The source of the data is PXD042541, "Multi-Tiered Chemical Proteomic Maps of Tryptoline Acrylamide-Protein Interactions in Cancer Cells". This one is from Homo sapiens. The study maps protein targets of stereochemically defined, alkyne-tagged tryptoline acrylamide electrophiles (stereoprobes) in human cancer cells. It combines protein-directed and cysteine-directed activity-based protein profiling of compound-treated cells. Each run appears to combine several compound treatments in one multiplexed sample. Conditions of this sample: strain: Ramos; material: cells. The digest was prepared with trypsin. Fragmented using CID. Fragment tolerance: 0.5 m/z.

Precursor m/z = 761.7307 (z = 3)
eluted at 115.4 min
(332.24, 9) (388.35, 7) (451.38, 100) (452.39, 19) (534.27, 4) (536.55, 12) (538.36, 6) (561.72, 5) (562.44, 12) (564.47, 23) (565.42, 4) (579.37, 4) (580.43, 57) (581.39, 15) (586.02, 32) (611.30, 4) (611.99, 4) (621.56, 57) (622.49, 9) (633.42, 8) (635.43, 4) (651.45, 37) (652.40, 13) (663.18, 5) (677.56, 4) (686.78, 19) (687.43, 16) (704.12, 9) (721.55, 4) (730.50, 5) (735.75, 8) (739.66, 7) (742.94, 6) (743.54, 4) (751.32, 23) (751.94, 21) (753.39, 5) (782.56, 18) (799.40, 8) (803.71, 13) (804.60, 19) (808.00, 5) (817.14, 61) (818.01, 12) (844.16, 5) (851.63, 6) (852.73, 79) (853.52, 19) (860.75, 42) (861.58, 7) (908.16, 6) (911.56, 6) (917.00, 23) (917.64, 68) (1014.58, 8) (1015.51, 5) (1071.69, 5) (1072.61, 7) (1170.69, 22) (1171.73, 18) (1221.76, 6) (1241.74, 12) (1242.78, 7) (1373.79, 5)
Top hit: (tmtpro)-AFVDNYGVAMEMAEK(tmtpro) [99%]
PTMs: a TMTpro tag on the N-terminus and a TMTpro tag on K15; Formula: C89[13C]14H161N19[15N]4O30S2; Share of listed intensity explained: 64%; Organism: Homo sapiens; Precursor neutral mass: 2282.170 Da; Order not shown by the fragments: A1-N5
Fragment annotation:
m/z 451.38: y1
m/z 852.73: b13++
m/z 817.14: b12++
m/z 621.56: b9++
m/z 580.43: y2
m/z 651.45: y3
m/z 586.02: b8++
m/z 917.00: b14++
m/z 751.32: b11++
m/z 1170.69: b8
m/z 686.78: b10++
m/z 452.39: y1 isotope
m/z 1171.73: b8 isotope
m/z 782.56: y4
m/z 581.39: y2 isotope
m/z 652.40: y3 isotope
m/z 562.44: y2-H2O
m/z 1241.74: b9
m/z 536.55: b7++
m/z 1014.58: b6
m/z 633.42: y3-H2O
m/z 1242.78: b9 isotope
m/z 911.56: y5
m/z 908.16: b14-H2O++
m/z 851.63: b5
m/z 1071.69: b7
m/z 808.00: b12-H2O++
m/z 1015.51: b6 isotope
m/z 635.43: y9++